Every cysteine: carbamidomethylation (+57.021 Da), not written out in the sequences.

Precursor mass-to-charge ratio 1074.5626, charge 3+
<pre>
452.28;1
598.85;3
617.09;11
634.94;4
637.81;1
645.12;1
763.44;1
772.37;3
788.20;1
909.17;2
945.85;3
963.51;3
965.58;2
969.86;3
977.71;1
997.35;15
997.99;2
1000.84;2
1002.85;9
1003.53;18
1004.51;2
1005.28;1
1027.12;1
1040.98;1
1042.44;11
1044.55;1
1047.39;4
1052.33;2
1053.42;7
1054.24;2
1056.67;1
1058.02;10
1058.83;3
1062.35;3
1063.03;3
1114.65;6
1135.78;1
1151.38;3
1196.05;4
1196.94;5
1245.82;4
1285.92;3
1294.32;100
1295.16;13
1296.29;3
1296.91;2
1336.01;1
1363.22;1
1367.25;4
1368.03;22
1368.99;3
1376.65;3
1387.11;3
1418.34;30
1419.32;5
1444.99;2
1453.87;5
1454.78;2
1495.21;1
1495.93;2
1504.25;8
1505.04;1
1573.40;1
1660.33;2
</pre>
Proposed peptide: TLTATM(ox)PVYLNALSGEGVHVVTVNEYLASR, very strong, 99%
PTMs: oxidation on M6; Molecular formula: C142H229N37O46S; Calculated monoisotopic mass: 3220.6438 Da; Mass error: +6.9 ppm; Intensity explained: 62%; Bond coverage: 11 of 29; Source protein: Protein translocase subunit SecA (secA, A0A2T5IMH3); Protein positions: 107-136; Protein's organism: Trichococcus patagoniensis; Observed mass: 3220.666 Da
Identified fragments:
ion	m/z
y11-H2O(2+) or b6-H2O	617.09
y14(2+)	772.37
y18(2+)	965.58
y28-H2O(3+)	997.35
y28(3+)	1003.53
y20(2+)	1058.02
y21(2+)	1114.65
y22(2+)	1196.05
y23(2+)	1245.82
y24(2+)	1294.32
y25(2+)	1368.03
y26(2+)	1418.34
y27(2+)	1453.87
y28(2+)	1504.25

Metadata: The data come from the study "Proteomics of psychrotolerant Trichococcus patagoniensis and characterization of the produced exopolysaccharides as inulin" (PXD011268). The analysed material came from Trichococcus patagoniensis. The study examines cold adaptation in the psychrotolerant bacterium Trichococcus patagoniensis, which grows best at 30 °C but can grow below 0 °C and produces exopolysaccharide in the cold. Proteomes of cells grown at 0 °C and 30 °C were compared in quadruplicate cultures. Each sample was split into 4 gel slices, and the exopolysaccharide was characterised. Sample conditions: strain: DSM 18806T; material: cells; treatment: growth at 30 °C; extract: French press lysate, in-gel tryptic digest; fraction: gel slice a. Protease for the digest: trypsin. The instrument in this experiment was LTQ Orbitrap; ions were fragmented by CID. MS2 resolution: low (0.5 m/z tolerance).